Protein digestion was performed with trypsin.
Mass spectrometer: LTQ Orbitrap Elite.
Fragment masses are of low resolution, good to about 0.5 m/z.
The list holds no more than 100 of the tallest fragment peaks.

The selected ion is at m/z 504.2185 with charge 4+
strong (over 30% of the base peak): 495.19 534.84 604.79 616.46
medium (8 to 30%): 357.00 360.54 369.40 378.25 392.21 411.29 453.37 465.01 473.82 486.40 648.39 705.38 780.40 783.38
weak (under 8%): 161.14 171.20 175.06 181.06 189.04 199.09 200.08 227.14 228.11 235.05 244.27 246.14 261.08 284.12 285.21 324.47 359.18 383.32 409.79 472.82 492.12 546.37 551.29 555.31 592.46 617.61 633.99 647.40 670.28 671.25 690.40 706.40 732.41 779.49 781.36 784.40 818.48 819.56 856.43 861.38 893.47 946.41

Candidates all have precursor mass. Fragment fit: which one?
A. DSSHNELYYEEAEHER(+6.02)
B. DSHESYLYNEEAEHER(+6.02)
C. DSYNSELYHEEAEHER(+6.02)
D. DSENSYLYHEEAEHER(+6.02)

The answer is A, DSSHNELYYEEAEHER(+6.02). Series b and y, matched ions: 17 for A, 12 for B, 8 for C and 8 for D.

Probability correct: 99%
What each peak is:
| m/z | ion |
|---|---|
| 616.46 | y9^2 |
| 534.84 | y8^2 |
| 604.79 | y14^3 |
| 411.29 | y9^3 |
| 392.21 | b7^2 |
| 473.82 | b8^2 |
| 453.37 | y7^2 |
| 357.00 | y8^3 |
| 783.38 | b7 |
| 492.12 | y11^3 |
| 670.28 | b6 |
| 647.40 | y5 |
| 946.41 | b8 |